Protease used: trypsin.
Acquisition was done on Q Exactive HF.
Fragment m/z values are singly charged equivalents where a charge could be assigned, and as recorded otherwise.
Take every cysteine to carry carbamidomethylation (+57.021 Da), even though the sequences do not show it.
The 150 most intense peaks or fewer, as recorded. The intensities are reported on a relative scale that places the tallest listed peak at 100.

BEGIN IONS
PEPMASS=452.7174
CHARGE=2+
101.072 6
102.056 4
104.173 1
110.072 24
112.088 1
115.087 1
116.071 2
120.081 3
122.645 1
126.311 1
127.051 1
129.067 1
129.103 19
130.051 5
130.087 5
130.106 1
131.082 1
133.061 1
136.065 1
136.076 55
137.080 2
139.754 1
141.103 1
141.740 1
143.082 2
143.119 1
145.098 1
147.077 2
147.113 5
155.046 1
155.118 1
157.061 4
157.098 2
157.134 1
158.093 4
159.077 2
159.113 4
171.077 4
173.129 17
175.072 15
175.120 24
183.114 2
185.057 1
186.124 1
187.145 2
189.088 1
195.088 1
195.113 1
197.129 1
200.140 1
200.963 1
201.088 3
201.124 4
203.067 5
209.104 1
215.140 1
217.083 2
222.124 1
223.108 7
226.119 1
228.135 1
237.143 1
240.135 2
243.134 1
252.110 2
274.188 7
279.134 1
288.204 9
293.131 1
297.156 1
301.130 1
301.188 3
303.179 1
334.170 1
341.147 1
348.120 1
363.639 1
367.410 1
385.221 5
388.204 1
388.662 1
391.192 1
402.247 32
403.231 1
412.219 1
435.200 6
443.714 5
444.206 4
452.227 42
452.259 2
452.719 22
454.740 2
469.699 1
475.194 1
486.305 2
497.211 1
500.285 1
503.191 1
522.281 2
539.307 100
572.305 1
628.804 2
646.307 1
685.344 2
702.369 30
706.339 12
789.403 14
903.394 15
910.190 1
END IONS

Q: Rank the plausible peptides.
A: {"DSYHNLR": 0.99}

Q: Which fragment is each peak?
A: immonium H at 110.072; immonium R-NH3 at 112.088; immonium Y at 136.076; immonium Y isotope at 137.080; y1-NH3 at 158.093; a2 at 175.072; y1 at 175.120; b2-H2O at 185.057; internal NL-CO at 200.140; b2 at 203.067; internal NL at 228.135; internal HN at 252.110; y2 at 288.204; internal YH at 301.130; b3-H2O at 348.120; y3-NH3 at 385.221; y3 at 402.247; precursor-H2O++ at 443.714; precursor-NH3++ at 444.206; precursor++ at 452.719; a4 at 475.194; b4 at 503.191; y4-NH3 at 522.281; y4 at 539.307; y5-NH3 at 685.344; y5 at 702.369; y6 at 789.403

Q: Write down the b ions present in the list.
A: b2 and b4.